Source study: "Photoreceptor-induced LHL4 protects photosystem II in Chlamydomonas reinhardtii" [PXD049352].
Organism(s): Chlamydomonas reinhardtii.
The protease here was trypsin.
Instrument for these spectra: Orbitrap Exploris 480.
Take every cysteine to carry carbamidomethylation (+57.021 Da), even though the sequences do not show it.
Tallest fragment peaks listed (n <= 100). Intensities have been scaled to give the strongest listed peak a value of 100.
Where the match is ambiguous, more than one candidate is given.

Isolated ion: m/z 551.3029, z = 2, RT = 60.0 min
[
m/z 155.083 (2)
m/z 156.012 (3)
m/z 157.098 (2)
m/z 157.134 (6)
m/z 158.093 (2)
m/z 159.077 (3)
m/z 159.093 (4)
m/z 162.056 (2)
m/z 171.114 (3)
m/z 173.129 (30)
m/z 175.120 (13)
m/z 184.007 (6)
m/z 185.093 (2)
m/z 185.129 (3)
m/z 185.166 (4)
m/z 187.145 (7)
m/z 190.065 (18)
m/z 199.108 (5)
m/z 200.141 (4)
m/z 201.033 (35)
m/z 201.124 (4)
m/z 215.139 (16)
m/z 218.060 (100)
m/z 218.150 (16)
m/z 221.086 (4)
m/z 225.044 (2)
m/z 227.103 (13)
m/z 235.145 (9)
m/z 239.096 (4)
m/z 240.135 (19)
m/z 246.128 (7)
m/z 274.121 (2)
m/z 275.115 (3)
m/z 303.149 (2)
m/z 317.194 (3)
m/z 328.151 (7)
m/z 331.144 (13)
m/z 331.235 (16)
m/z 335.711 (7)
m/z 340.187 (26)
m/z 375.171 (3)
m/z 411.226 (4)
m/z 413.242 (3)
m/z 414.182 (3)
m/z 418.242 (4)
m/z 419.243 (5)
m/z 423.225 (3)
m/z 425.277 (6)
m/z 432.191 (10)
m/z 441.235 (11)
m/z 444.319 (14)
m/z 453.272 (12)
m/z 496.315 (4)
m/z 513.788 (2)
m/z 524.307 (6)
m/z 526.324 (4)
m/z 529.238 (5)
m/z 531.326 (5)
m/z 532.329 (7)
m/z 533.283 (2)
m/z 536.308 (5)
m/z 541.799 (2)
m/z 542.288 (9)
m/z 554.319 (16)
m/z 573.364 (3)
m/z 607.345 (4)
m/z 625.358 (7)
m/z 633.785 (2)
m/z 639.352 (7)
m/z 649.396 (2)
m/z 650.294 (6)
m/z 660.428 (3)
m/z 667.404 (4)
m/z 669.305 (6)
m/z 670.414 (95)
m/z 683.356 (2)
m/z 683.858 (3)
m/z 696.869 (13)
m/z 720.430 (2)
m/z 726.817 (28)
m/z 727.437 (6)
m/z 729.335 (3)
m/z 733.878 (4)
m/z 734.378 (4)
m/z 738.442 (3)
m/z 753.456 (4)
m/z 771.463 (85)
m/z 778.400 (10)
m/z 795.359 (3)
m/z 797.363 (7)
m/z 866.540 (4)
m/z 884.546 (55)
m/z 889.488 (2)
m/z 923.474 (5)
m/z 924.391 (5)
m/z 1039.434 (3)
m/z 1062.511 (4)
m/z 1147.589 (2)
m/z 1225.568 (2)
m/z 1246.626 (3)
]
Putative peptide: GCITPELLAK
Probability correct: 0.50
Could also be: GCLTPELLAK (confidence 0.50)
Measured neutral mass: 1100.591 Da
Matched peaks, taking the likeliest candidate: 218.150 y2, 331.235 y3, 444.319 y4, 573.364 y5, 670.414 y6, 335.711 y6^2, 771.463 y7, 884.546 y8, 218.060 b2, 331.144 b3, 432.191 b4, 200.141 y2-H2O, 201.124 y2-NH3, 753.456 y7-H2O, 866.540 y8-H2O, 513.788 y9-H2O^2, 414.182 b4-H2O, 190.065 a2, 303.149 a3, 157.134 int. LA-CO, 171.114 int. TP-CO, 185.129 int. LA, 187.145 int. IT-CO, 199.108 int. TP, 215.139 int. IT, 227.103 int. PE, 246.128 int. CI-CO, 274.121 int. CI, 328.151 int. TPE, 340.187 int. PEL, 375.171 int. CIT, 441.235 int. ITPE, 453.272 int. PELL, 524.307 int. PELLA